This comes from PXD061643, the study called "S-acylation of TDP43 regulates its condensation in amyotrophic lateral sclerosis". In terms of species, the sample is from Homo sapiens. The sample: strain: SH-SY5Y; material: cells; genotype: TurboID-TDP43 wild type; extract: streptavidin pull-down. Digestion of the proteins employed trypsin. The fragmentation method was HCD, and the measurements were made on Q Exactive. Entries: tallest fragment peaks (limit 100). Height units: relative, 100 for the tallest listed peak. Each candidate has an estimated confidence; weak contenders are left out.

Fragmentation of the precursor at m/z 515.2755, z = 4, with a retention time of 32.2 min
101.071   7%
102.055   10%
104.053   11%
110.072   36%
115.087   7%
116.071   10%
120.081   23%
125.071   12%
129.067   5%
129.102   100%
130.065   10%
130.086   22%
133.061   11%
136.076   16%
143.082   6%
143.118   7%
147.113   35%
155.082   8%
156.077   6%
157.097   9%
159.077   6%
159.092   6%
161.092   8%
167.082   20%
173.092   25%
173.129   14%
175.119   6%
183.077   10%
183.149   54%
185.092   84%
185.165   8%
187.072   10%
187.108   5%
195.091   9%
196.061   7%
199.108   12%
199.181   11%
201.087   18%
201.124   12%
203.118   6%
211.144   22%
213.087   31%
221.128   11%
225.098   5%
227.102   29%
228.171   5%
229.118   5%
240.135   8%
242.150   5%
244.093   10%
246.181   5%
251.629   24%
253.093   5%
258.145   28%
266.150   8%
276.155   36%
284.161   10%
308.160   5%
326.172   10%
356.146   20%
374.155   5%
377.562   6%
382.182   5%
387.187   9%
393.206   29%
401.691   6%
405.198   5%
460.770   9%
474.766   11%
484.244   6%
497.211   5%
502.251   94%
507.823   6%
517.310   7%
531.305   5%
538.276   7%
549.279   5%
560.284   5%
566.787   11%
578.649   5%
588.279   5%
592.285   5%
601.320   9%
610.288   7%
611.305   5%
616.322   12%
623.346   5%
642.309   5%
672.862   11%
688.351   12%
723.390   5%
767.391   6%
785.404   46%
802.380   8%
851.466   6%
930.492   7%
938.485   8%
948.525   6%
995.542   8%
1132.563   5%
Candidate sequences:
  DPLSANHSLKPLPSVPEEK, 0.99
Mods: none | Elemental formula: C91H148N24O30 | Theoretical neutral mass: 2057.0793 Da | Mass error: -3.1 ppm | Share of listed intensity explained: 49% | Backbone bonds with an ion: 11 of 18 | From protein: Serine/threonine-protein kinase PAK 2 (PAK2, Q13177) | Taxon: Homo sapiens | Observed mass: 2057.073 Da | Order not shown by the fragments: D1-P2, S4-A5, N6-K10, P11-L12
Fragment assignments:
m/z 102.055: immonium E
m/z 110.072: immonium H
m/z 129.102: y1-H2O
m/z 130.086: y1-NH3
m/z 147.113: y1
m/z 185.092: a2
m/z 213.087: b2
m/z 251.629: y4 2+
m/z 258.145: y2-H2O
m/z 266.150: internal PSV-H2O
m/z 276.155: y2
m/z 284.161: internal PSV
m/z 308.160: b3-H2O
m/z 326.172: b3
m/z 356.146: internal PEE
m/z 387.187: y3-H2O
m/z 393.206: y7 2+
m/z 405.198: y3
m/z 484.244: b5
m/z 502.251: y4
m/z 601.320: y5
m/z 688.351: y6
m/z 767.391: y7-H2O
m/z 785.404: y7
m/z 995.542: y9